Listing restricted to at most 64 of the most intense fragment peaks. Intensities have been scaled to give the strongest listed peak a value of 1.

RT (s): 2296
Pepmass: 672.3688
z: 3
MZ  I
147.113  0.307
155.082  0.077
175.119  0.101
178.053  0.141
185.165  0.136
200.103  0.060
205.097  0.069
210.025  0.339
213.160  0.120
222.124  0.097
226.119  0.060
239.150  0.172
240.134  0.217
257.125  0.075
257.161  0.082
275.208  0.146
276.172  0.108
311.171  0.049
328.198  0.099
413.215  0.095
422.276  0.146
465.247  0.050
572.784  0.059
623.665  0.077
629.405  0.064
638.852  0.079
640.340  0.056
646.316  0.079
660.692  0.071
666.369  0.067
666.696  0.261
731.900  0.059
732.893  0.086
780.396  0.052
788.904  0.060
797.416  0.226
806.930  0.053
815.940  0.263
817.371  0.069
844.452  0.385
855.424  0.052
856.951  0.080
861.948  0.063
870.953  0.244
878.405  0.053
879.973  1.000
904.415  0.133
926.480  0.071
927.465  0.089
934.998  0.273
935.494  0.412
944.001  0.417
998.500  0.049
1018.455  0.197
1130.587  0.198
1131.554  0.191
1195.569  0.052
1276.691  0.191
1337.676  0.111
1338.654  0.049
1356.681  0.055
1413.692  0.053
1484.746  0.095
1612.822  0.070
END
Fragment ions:
y1 147.113
y2 275.208
y3 422.276
y10 1276.691
y10^2+ 638.852
y12^2+ 731.900
y14^2+ 815.940
y15^2+ 844.452
y16^2+ 879.973
y17^2+ 944.001
b2 257.161
b3 328.198
b7 640.340
b14^2+ 732.893
b15^2+ 797.416
b16^2+ 870.953
b17^2+ 934.998
y17-17^2+ 935.494
b2-18 239.150
b2-17 240.134
b3-17 311.171
b5-17 465.247
b15-17^2+ 788.904
b16-18^2+ 861.948
b17-17^2+ 926.480
parent-18^3+ 666.369
parent-17^3+ 666.696
internal-GP 155.082
internal-QA 200.103
internal-AGP 226.119
internal-QAG 257.125
internal-FK 276.172
Best match: KQAGPASVPLRTEEEFKK
Certainty: 0.99
PTMs: none | Molecular formula: C89H147N25O28 | Bonds covered: 11 of 17 | From protein: Protein disulfide-isomerase A3 (PDIA3, P30101) | Location: 130-147 | Precursor neutral mass: 2014.085 Da | Order not shown by the fragments: P5-A6, P9-E14

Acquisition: organism=Homo sapiens. The proteins had been digested by trypsin. The fragmentation method was HCD.